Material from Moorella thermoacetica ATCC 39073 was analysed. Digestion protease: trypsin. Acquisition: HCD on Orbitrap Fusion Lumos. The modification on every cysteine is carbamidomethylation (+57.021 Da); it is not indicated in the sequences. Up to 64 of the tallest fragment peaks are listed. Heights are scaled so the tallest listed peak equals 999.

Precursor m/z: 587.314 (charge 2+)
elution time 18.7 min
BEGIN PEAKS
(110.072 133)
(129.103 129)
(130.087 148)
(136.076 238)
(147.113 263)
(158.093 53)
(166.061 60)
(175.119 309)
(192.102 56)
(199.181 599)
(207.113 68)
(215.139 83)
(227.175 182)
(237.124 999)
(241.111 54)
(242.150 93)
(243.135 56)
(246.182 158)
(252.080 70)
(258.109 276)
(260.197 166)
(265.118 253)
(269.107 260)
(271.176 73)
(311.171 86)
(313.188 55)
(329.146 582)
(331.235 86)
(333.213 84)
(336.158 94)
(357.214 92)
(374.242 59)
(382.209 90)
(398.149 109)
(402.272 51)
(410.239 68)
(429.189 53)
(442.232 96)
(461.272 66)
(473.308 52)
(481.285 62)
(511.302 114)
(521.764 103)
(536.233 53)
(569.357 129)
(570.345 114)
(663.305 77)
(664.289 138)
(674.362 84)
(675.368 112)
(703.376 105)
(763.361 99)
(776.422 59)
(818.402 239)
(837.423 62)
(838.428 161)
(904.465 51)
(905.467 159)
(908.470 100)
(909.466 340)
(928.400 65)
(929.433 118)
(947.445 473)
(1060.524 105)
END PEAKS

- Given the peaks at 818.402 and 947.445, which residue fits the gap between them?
  The gap equals 129.043 and corresponds to glutamate (E), which has a residue mass of 129.043.

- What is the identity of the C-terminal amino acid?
  That is lysine (K).

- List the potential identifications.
  LLEDNQQSVK, very likely, 90%

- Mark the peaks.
  129.103	y1-H2O
130.087	y1-NH3
147.113	y1
199.181	a2
227.175	b2
246.182	y2
333.213	y3
461.272	y4
521.764	y9-H2O²⁺
703.376	y6
818.402	y7
929.433	y8-H2O
947.445	y8
1060.524	y9